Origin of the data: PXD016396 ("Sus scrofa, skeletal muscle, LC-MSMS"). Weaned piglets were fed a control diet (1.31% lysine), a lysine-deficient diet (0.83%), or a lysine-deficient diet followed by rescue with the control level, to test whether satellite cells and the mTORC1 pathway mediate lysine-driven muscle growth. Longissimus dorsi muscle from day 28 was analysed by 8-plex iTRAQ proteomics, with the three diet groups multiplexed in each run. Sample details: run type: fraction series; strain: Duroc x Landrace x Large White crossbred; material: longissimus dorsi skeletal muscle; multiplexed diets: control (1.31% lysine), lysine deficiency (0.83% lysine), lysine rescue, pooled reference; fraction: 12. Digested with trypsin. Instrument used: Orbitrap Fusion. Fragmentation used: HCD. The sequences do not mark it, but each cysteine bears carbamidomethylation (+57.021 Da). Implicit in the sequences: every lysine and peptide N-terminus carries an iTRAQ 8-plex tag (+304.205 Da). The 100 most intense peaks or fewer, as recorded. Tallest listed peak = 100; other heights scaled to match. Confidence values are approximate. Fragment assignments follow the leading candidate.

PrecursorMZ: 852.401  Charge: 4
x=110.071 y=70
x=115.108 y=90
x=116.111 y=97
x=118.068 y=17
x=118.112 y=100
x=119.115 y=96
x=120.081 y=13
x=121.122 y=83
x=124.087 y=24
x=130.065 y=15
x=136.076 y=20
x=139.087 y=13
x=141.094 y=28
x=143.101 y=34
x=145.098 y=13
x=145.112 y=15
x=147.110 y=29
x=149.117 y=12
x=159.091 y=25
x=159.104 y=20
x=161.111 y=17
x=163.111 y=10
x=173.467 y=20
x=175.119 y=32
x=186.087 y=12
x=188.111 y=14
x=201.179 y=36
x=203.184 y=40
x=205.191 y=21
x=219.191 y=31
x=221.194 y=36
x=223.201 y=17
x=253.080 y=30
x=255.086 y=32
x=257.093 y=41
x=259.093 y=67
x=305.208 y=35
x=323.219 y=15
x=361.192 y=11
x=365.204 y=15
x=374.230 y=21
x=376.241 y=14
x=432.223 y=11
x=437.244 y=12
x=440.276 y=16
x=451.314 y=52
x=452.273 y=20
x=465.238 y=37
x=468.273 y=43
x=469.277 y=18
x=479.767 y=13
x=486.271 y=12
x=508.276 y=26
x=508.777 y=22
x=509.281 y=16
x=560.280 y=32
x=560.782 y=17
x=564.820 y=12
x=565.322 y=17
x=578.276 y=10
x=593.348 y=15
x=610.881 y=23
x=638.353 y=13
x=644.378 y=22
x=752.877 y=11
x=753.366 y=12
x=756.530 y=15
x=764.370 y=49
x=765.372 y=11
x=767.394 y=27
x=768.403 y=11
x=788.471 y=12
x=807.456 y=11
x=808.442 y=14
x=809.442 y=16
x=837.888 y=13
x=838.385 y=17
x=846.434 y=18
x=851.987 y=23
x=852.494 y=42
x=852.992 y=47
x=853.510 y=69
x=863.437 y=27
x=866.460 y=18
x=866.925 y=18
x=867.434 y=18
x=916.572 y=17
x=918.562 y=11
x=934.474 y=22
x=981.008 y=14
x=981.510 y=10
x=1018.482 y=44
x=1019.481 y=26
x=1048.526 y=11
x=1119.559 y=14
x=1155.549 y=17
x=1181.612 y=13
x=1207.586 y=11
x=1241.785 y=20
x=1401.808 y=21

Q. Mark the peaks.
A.
- 175.119: y1
- 644.378: y5
- 846.434: y7
- 1018.482: y9
- 1155.549: y10
- 578.276: y10++
- 837.888: y15++
- 452.273: b1
- 638.353: b2
- 767.394: b3
- 866.460: b4
- 1181.612: b7
- 752.877: b10++
- 866.925: b12++
- 110.071: imm. H
- 136.076: imm. Y
- 159.091: imm. W
- 115.108: reporter
- 116.111: reporter
- 118.112: reporter
- 119.115: reporter
- 121.122: reporter
- 768.403: b3 isotope
- 838.385: y15++ isotope
- 867.434: b12++ isotope
- 1019.481: y9 isotope

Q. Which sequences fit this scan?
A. FWEVISDEHGIDPTGTYHGDSDLQLDR
ID confidence: 0.99

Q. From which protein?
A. Tubulin beta chain (TUBB, Q767L7), residues 20 to 46; it is shared, with other genes numbering 2.

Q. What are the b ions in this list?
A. b1, b2, b3, b4, b7, b10 and b12.